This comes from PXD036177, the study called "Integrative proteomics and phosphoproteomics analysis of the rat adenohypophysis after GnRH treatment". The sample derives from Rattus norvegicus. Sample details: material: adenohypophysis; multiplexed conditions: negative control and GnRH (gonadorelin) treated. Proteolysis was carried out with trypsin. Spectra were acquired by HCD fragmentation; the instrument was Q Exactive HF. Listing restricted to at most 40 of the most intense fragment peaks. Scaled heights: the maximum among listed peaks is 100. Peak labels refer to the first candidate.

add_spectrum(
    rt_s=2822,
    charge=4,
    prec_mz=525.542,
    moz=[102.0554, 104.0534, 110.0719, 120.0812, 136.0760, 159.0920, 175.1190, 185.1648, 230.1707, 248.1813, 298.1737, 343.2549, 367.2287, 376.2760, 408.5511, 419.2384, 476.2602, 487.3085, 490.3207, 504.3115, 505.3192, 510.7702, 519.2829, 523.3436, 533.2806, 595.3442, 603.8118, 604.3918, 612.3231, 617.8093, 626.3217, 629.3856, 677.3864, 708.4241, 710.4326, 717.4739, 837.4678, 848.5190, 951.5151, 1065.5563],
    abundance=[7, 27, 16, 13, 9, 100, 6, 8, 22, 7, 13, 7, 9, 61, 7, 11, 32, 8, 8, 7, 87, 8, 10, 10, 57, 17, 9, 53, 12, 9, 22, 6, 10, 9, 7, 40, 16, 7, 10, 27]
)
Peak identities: y1 = 376.2760, y2 = 505.3192, y3 = 604.3918, y4 = 717.4739, y5 = 848.5190, b1 = 367.2287, b3 = 595.3442, b3^2+ = 298.1737, b4 = 708.4241, b5 = 837.4678, b5^2+ = 419.2384, b6 = 951.5151, b6^2+ = 476.2602, b7 = 1065.5563, b7^2+ = 533.2806, b8^2+ = 626.3217, y2-18 = 487.3085, b8-17^2+ = 617.8093, immonium E = 102.0554, immonium M = 104.0534, immonium H = 110.0719, immonium W = 159.0920, tag ion = 230.1707
Possible peptides:
  [TMT6plex]-HLDLENNWMLVEK[TMT6plex]	0.99
Chemical formula: C89[13C]8H153N21[15N]2O26S
Calculated mass: 2098.1287 Da
Matched intensity: 82%
Source protein: Adenosine kinase (Adk, Q64640)
Position in protein: 165-177
Precursor neutral mass: 2098.139 Da
Residues whose order the peaks leave open: L2-D3